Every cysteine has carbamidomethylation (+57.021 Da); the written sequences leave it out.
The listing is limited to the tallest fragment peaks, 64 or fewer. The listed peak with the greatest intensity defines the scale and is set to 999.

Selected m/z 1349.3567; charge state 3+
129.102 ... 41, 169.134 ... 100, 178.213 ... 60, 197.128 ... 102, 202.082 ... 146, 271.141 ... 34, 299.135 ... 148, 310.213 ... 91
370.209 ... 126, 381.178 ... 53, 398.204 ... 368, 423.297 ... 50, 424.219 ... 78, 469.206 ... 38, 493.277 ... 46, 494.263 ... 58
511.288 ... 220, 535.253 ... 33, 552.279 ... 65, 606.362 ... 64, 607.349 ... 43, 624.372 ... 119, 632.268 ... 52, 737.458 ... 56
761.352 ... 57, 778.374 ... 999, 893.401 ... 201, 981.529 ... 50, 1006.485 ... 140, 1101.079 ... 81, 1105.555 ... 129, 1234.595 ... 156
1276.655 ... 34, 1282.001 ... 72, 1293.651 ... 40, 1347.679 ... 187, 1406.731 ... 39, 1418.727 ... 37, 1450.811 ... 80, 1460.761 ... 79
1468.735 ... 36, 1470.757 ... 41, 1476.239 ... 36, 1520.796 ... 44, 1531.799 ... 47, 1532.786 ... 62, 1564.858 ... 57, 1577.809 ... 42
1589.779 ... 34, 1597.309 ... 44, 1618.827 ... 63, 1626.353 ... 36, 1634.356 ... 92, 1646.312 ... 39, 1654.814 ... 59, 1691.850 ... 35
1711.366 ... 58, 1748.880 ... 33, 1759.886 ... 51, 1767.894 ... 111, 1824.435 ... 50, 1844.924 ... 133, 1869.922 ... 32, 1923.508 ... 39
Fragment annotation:
mz,ion
424.22,y3
552.28,y4
778.37,y6
893.40,y7
1006.49,y8
1105.56,y9
1234.60,y10
1347.68,y11
1460.76,y12
1531.80,y13
1618.83,y14
1844.92,y16
1418.73,y25 2+
1476.24,y26 2+
1532.79,y27 2+
1597.31,y28 2+
1654.81,y29 2+
1711.37,y30 2+
1767.89,y31 2+
1824.44,y32 2+
1282.00,y34 3+
202.08,b2
299.14,b3
398.20,b4
511.29,b5
624.37,b6
737.46,b7
981.53,b9
1450.81,b13
1564.86,b14
1101.08,b20 2+
1470.76,b27 2+
1634.36,b30 2+
129.10,y1-H2O
535.25,y4-NH3
761.35,y6-NH3
1646.31,y29-NH3 2+
381.18,b4-NH3
493.28,b5-H2O
494.26,b5-NH3
606.36,b6-H2O
607.35,b6-NH3
271.14,a3
370.21,a4
169.13,PV-CO internal
197.13,PV internal
310.21,PVI internal
423.30,PVIL internal
469.21,PEQN internal
632.27,PEQNY internal
Proposed peptide: SNPVILLDEIDKINSSYKGNPESALLEVLDPEQNYK isolated at M+1
Conf.: 90%
Formula: C179H286N44O62
Calculated monoisotopic mass: 4044.0579 Da
Matched intensity: 91%
Observed mass: 4045.048 Da (M+1 peak)

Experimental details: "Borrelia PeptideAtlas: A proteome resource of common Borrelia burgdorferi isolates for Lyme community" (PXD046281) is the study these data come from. Sample source (organism): Borreliella burgdorferi. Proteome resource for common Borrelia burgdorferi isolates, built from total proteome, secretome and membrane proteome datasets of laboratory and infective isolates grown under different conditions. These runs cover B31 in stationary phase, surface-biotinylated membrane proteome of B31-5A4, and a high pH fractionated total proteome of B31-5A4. Sample details: run type: fraction series; strain: B31-5A4; extract: total proteome, high pH reversed-phase fractionation; fraction: fraction 6.